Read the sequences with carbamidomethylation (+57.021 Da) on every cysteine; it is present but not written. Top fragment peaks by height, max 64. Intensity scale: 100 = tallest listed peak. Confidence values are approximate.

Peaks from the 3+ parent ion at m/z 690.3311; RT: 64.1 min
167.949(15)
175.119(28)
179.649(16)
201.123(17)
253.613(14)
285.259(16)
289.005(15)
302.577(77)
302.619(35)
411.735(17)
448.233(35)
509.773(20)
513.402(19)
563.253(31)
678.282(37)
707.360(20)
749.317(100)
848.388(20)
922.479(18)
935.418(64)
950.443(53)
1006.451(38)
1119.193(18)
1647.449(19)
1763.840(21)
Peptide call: QWHAALGGELASVADDSWR (99%)
PTMs: none
Theoretical neutral mass: 2067.9763 Da
Matched intensity: 58%
Taxon: Aspergillus brasiliensis
Precursor neutral mass: 2067.971 Da
Order not fixed by the main ion series: Q1-L6, G7-E9, S17-W18
Fragment matches: 175.12: y1+, 253.61: b4-NH3++, 448.23: y3+, 563.25: y4+, 678.28: y5+, 707.36: b6+, 749.32: y6+, 848.39: y7+, 935.42: y8+, 950.44: b9+, 1006.45: y9+

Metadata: Sampled organism(s): Aspergillus brasiliensis CBS 101740. Shotgun proteomics compared Aspergillus brasiliensis conidia exposed to a high-fluence pulsed-light treatment (xenon lamp) with untreated conidia, to assess molecular alterations such as oxidative damage. Four biological replicates per condition, label-free. Proteins were proteolysed with trypsin. Which instrument? Q Exactive HF.